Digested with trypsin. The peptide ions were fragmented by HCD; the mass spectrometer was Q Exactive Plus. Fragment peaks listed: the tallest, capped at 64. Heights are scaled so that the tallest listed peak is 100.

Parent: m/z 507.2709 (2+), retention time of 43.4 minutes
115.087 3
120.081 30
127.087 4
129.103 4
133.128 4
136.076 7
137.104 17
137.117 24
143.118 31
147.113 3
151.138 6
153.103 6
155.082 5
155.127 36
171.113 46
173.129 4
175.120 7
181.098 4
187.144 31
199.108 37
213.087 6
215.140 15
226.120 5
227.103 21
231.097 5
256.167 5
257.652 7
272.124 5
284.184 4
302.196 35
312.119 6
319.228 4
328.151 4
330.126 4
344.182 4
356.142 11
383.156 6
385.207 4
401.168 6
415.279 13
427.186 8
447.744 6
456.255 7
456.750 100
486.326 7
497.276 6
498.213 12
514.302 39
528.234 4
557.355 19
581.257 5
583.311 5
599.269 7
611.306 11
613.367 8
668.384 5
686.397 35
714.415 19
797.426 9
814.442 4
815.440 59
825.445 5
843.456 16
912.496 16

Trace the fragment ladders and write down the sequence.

Precursor m/z 507.2709 at 2+ works out to 1012.527 Da neutral mass.

y series, C-terminal residue first, counted from water plus a proton (19.018):
y1 155.127: +136.109 = K(+8.01)
y2 302.196: +147.069 = F
y3 415.279: +113.083 = L/I
y5 557.355: +142.076 = a gap consistent with A + A
y6 686.397: +129.042 = E
y7 815.440: +129.043 = E
y8 912.496: +97.056 = P
From: last y ion; to: whole peptide (MH+); difference: 101.04 = T

Series: b; read from: N-terminus; start: a proton (1.007):
b2 199.108: +198.101 = a mass that would fit P + T
b3 328.151: +129.043 = E
b5 528.234: +200.083 = a mass that would fit A + E
b6 599.269: +71.035 = A
From the final b ion to the full peptide (MH+, water subtracted): 396.25 = a gap of unknown composition

The complement of y 557.355 lies 71.05 from b 528.234: A

Matched to TPEEAALFK[+8.0142], 1012.532 Da calc. The ladders do not distinguish L from I.

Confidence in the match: very high
Explained peaks: {"y8++": 456.750, "y7": 815.440, "a2": 171.113, "b2": 199.108, "y1": 155.127, "y2": 302.196, "y6": 686.397, "immonium F": 120.081, "y1-H2O": 137.117, "int PE": 227.103, "y5": 557.355, "y8": 912.496, "y3": 415.279, "int PEEAAL": 611.306, "y7-H2O": 797.426, "int PEEA": 427.186, "b6": 599.269, "y8-H2O++": 447.744, "int EEAA": 401.168, "int EAA": 272.124, "y6-H2O": 668.384, "int AAL": 256.167, "b6-H2O": 581.257, "b2-H2O": 181.098, "int EAAL": 385.207, "b3": 328.151, "b5": 528.234, "y2-H2O": 284.184}